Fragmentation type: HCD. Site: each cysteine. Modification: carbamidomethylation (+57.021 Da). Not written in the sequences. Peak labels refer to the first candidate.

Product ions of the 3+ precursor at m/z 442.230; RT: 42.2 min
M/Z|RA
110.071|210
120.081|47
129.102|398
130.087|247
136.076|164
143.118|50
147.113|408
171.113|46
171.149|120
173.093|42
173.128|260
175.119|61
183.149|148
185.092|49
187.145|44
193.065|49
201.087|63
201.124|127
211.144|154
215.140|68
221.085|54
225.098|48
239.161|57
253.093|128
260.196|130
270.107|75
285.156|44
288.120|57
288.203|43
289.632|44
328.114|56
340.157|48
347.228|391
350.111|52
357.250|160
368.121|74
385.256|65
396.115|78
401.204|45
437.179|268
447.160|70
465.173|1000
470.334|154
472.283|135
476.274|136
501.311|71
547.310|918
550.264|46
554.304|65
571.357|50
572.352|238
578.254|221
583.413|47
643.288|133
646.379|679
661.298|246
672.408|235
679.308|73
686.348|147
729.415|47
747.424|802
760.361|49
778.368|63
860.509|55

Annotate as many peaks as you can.
147.11,y1
260.20,y2
347.23,y3
476.27,y4
547.31,y5
646.38,y6
747.42,y7
860.51,y8
328.11,b3
465.17,b4
578.25,b5
289.63,b5++
679.31,b6
340.16,b6++
778.37,b7
129.10,y1-H2O
130.09,y1-NH3
729.42,y7-H2O
447.16,b4-H2O
661.30,b6-H2O
760.36,b7-H2O
185.09,a2
437.18,a4
550.26,a5
143.12,int VA-CO
171.11,int VA
173.09,int AE-CO
173.13,int TV-CO
187.15,int LT-CO
201.09,int AE
201.12,int TV
215.14,int LT
225.10,int DH-CO
253.09,int DH
270.11,int AES-H2O
288.12,int AES
368.12,int DDH
401.20,int TVAE
110.07,imm. H

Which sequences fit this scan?
PDDHLTVAESLK
Certainty: 0.99
Other candidates: -

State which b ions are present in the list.
b3, b4, b5, b6 and b7.

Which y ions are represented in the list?
y1, y2, y3, y4, y5, y6, y7 and y8.

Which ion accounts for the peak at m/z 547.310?
Peak at m/z 547.310, assigned y5: the last 5 residues (AESLK), charge 1+.

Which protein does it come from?
RCC1 and BTB domain-containing protein 2 (RCBTB2, O95199), residues 374 to 385.